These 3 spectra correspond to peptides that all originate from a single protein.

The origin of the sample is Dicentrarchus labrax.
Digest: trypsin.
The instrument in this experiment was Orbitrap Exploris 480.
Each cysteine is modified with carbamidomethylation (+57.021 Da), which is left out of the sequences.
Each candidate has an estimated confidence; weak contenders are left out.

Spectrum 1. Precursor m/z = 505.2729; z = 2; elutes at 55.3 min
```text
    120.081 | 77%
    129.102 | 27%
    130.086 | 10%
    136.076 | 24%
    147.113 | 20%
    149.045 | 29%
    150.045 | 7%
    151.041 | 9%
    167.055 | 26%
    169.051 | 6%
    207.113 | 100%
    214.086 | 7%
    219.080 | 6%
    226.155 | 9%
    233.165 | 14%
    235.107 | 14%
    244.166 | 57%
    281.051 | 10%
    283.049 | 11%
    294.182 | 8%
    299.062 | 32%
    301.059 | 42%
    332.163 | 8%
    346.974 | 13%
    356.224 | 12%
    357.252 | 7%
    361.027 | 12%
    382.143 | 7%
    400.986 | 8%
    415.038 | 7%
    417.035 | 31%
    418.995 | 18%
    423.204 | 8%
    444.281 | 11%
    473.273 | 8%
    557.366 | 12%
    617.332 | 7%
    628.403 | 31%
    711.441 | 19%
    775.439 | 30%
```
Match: SFM(+15.99)ALSLPK
Chance of being right: 99%
Fragment assignments:
```text
    120.081 | 77% "immonium F"
    129.102 | 27% "y1-H2O"
    130.086 | 10% "y1-NH3"
    136.076 | 24% "?"
    147.113 | 20% "y1"
    149.045 | 29% "?"
    150.045 | 7% "?"
    151.041 | 9% "?"
    167.055 | 26% "?"
    169.051 | 6% "?"
    207.113 | 100% "a2"
    214.086 | 7% "?"
    219.080 | 6% "internal M(+15.99)A"
    226.155 | 9% "y2-H2O"
    233.165 | 14% "?"
    235.107 | 14% "b2"
    244.166 | 57% "y2"
    281.051 | 10% "?"
    283.049 | 11% "?"
    294.182 | 8% "?"
    299.062 | 32% "?"
    301.059 | 42% "?"
    332.163 | 8% "internal M(+15.99)AL"
    346.974 | 13% "?"
    356.224 | 12% "?"
    357.252 | 7% "y3"
    361.027 | 12% "?"
    382.143 | 7% "b3"
    400.986 | 8% "?"
    415.038 | 7% "?"
    417.035 | 31% "?"
    418.995 | 18% "?"
    423.204 | 8% "?"
    444.281 | 11% "y4"
    473.273 | 8% "p-CH4SO++"
    557.366 | 12% "y5"
    617.332 | 7% "?"
    628.403 | 31% "y6"
    711.441 | 19% "y7-CH4SO"
    775.439 | 30% "y7"
```

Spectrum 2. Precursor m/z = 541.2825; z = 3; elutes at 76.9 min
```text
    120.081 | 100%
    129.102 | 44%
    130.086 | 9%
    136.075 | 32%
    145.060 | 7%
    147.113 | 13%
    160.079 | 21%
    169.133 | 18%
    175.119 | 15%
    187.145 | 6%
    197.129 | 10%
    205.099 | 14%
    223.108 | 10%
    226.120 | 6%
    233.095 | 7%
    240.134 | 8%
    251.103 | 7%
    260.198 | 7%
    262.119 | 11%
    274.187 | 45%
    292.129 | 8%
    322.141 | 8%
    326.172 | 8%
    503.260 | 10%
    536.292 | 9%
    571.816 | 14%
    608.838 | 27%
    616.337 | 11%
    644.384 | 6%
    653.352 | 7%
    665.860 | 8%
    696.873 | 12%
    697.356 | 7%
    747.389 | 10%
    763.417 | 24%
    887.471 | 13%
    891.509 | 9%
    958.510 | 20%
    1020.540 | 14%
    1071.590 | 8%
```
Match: SGFNPVEKFLNDVR
Chance of being right: 99%
Fragment assignments:
```text
    120.081 | 100% "immonium F"
    129.102 | 44% "?"
    130.086 | 9% "?"
    136.075 | 32% "?"
    145.060 | 7% "b2"
    147.113 | 13% "?"
    160.079 | 21% "?"
    169.133 | 18% "internal PV-CO"
    175.119 | 15% "y1"
    187.145 | 6% "?"
    197.129 | 10% "internal PV"
    205.099 | 14% "?"
    223.108 | 10% "?"
    226.120 | 6% "?"
    233.095 | 7% "?"
    240.134 | 8% "?"
    251.103 | 7% "?"
    260.198 | 7% "?"
    262.119 | 11% "internal FN"
    274.187 | 45% "y2"
    292.129 | 8% "b3"
    322.141 | 8% "?"
    326.172 | 8% "internal PVE"
    503.260 | 10% "y4"
    536.292 | 9% "?"
    571.816 | 14% "?"
    608.838 | 27% "y10++"
    616.337 | 11% "y5"
    644.384 | 6% "?"
    653.352 | 7% "?"
    665.860 | 8% "y11++"
    696.873 | 12% "?"
    697.356 | 7% "?"
    747.389 | 10% "?"
    763.417 | 24% "y6"
    887.471 | 13% "?"
    891.509 | 9% "y7"
    958.510 | 20% "?"
    1020.540 | 14% "y8"
    1071.590 | 8% "?"
```

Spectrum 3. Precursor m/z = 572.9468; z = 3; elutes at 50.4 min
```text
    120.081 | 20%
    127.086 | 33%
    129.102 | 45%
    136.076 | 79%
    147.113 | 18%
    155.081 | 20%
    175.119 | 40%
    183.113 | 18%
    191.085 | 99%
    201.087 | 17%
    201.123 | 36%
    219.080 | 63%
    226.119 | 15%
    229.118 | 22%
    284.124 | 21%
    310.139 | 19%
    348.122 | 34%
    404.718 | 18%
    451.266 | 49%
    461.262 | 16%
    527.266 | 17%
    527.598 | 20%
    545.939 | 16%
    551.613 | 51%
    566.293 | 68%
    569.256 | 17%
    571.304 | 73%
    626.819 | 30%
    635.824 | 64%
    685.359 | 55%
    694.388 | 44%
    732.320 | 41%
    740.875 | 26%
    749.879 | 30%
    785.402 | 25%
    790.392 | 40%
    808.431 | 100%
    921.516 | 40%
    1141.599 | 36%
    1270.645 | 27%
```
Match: M(+15.99)AEVEGYINKDYLR
Chance of being right: 99%
Fragment assignments:
```text
    120.081 | 20% "?"
    127.086 | 33% "?"
    129.102 | 45% "?"
    136.076 | 79% "immonium Y"
    147.113 | 18% "?"
    155.081 | 20% "b2-CH4SO"
    175.119 | 40% "y1"
    183.113 | 18% "?"
    191.085 | 99% "a2"
    201.087 | 17% "internal AE"
    201.123 | 36% "internal EV-CO"
    219.080 | 63% "b2"
    226.119 | 15% "?"
    229.118 | 22% "internal EV"
    284.124 | 21% "b3-CH4SO"
    310.139 | 19% "?"
    348.122 | 34% "b3"
    404.718 | 18% "y6++"
    451.266 | 49% "y3"
    461.262 | 16% "y7++"
    527.266 | 17% "?"
    527.598 | 20% "?"
    545.939 | 16% "?"
    551.613 | 51% "p-CH4SO+++"
    566.293 | 68% "y4"
    569.256 | 17% "b6-CH4SO"
    571.304 | 73% "y9++"
    626.819 | 30% "y10-H2O++"
    635.824 | 64% "y10++"
    685.359 | 55% "y11++"
    694.388 | 44% "y5"
    732.320 | 41% "b7-CH4SO"
    740.875 | 26% "y12-H2O++"
    749.879 | 30% "y12++"
    785.402 | 25% "y13++"
    790.392 | 40% "?"
    808.431 | 100% "y6"
    921.516 | 40% "y7"
    1141.599 | 36% "y9"
    1270.645 | 27% "y10"
```

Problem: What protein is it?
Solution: Serpin domain-containing protein (LOC127368456, A0A8C4H2Q1).

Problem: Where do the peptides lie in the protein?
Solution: SGFNPVEKFLNDVR (139-152), MAEVEGYINKDYLR (277-290), SFMALSLPK (299-307).

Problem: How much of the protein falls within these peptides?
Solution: covered=37; length=411 residues; coverage=9%